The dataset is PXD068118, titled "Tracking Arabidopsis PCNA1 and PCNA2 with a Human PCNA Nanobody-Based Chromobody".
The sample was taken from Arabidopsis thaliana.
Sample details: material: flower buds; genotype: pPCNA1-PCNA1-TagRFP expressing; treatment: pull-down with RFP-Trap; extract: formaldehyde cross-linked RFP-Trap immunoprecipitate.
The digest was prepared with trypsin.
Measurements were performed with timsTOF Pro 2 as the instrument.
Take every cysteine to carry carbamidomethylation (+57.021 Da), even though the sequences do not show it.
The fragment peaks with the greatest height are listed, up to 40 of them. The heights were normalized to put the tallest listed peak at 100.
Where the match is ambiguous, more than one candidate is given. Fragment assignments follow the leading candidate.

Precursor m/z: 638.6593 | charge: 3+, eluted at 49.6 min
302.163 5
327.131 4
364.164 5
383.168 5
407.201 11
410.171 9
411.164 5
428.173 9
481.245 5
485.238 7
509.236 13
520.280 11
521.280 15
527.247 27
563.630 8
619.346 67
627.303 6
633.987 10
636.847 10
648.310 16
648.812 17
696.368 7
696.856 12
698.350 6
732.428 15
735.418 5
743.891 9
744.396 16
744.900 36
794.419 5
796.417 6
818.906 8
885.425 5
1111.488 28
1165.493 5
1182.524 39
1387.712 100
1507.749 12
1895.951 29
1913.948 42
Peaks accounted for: y(3) +EMK (407.201) | y(4) +I (520.280) | y(5) +V (619.346) | y(6) +I (732.428) | y(11)++ (636.847) | y(12) +D (1387.712) | y(13)++ +V (743.891) | y(14)++ +T (794.419) | y(15)+++ +T (563.630) | b(3) +(-17.03)-QNT (327.131) | b(4) +T (428.173) | b(5) +V (527.247) | b(10) (1111.488) | b(11) +A (1182.524) | b(12)++ +I (648.310) | b(14) +VI (1507.749) | b(15)++ +E (818.906) | b(4)-H2O (410.171) | b(5)-H2O (509.236) | b(11)-NH3 (1165.493) | p (1913.948) | b(12)++ 13C (648.812) | y(13)++ 13C (744.396)
Leading candidate: (-17.03)-QNTTVDKPEDAIVIEMK
Estimated confidence: 0.99
PTMs: cyclisation to pyroglutamate on the N-terminus; Elemental formula: C82H136N20O30S; Calculated monoisotopic mass: 1912.9452 Da; Mass error: +5.7 ppm; Protein's organism: Arabidopsis thaliana; Precursor neutral mass: 1912.956 Da; Residues the ladder does not order: Q1-N2, K7-D10, M16-K17